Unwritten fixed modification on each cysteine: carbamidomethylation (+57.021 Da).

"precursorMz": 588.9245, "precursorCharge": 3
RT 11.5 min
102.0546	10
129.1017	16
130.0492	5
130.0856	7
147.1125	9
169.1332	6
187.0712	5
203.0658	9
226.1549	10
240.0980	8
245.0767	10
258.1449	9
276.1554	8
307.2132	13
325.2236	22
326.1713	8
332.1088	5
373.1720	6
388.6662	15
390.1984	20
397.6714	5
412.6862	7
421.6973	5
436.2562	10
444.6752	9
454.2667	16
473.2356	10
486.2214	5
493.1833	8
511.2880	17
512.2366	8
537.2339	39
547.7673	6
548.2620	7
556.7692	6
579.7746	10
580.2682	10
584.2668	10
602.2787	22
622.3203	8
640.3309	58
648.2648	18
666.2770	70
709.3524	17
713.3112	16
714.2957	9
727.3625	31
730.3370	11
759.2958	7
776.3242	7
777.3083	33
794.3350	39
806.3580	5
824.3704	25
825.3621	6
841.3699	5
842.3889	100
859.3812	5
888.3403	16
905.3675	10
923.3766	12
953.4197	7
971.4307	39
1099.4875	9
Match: KPVEGESDEQEM(ox)NEK (99%)
Mods: oxidation on M12
Formula: C70H113N19O32S
Mass error: -0.2 ppm
Matched intensity: 82%
Bonds covered: 13 of 14
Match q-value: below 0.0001
Residues the ladder does not order: K1-P2
Peak assignments:
102.0546: Imm-E
129.1017: y1-H2O
130.0856: y1-NH3
147.1125: y1
187.0712: int(EG)
203.0658: int(SD)
226.1549: b2
245.0767: int(DE)
258.1449: y2-H2O
276.1554: y2
307.2132: b3-H2O
325.2236: b3
326.1713: int(PVE)
332.1088: int(ESD)
373.1720: y3-NH3
388.6662: y6-H2O++
390.1984: y3
397.6714: y6++
421.6973: b8++
436.2562: b4-H2O
454.2667: b4
473.2356: y4-CH4SO
486.2214: b9++
511.2880: b5
512.2366: int(PVEGE)
537.2339: y4
602.2787: y5-CH4SO
622.3203: b6-H2O
640.3309: b6
648.2648: y5-H2O
666.2770: y5
709.3524: b7-H2O
727.3625: b7
730.3370: y6-CH4SO
776.3242: y6-H2O
777.3083: y6-NH3
794.3350: y6
825.3621: b8-NH3
842.3889: b8
859.3812: y7-CH4SO
905.3675: y7-H2O
923.3766: y7
953.4197: b9-H2O
971.4307: b9
1099.4875: b10

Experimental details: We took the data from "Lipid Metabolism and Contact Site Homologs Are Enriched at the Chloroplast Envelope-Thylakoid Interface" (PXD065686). In terms of species, the sample is from Lathyrus oleraceus. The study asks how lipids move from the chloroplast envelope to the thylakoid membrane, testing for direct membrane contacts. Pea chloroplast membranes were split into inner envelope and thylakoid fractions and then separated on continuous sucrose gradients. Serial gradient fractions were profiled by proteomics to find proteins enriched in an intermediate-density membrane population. Sample conditions: material: chloroplast membrane fraction; extract: sucrose gradient membrane fraction, in-gel tryptic digest. The digest was prepared with trypsin. Instrument | Orbitrap Eclipse.